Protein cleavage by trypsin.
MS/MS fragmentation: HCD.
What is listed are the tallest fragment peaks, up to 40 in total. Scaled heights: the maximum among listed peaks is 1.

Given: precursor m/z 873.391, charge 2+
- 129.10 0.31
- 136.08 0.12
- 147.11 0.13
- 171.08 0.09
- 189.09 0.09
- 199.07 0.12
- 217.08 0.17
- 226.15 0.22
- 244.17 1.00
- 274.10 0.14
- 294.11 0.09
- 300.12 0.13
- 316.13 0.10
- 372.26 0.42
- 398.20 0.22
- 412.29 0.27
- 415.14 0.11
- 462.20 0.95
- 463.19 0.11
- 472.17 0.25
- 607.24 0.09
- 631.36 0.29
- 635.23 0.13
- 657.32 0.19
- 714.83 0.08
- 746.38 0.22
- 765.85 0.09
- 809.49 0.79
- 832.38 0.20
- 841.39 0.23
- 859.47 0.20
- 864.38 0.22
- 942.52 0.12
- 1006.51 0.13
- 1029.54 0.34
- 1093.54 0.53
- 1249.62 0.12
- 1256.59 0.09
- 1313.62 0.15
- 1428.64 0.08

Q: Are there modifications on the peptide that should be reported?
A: Yes. The peptide carries the following: oxidation on M8 and carbamidomethylation on C11.

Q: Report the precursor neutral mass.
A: It is 1744.767 Da, since (m/z − 1.00728) × 2 gives that value.

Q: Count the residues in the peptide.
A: The peptide is 15 residues long.

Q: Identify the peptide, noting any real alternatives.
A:
  ESTDGYSM[Oxidation]LDC[Carbamidomethyl]VKPK: 99%

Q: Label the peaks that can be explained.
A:
* 147.11 = y1
* 244.17 = y2
* 372.26 = y3
* 631.36 = y5
* 746.38 = y6
* 859.47 = y7
* 1006.51 = y8
* 1093.54 = y9
* 1256.59 = y10
* 1313.62 = y11
* 657.32 = y11^2
* 1428.64 = y12
* 714.83 = y12^2
* 217.08 = b2
* 129.10 = y1-H2O
* 226.15 = y2-H2O
* 1029.54 = y9-CH4SO
* 1249.62 = y11-CH4SO
* 199.07 = b2-H2O
* 300.12 = b3-H2O
* 415.14 = b4-H2O
* 472.17 = b5-H2O
* 635.23 = b6-H2O
* 189.09 = a2
* 841.39 = prec-CH4SO^2
* 864.38 = prec-H2O^2
* 274.10 = int. TDG
* 136.08 = Y immonium

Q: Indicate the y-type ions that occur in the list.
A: y1, y2, y3, y5, y6, y7, y8, y9, y10, y11 and y12.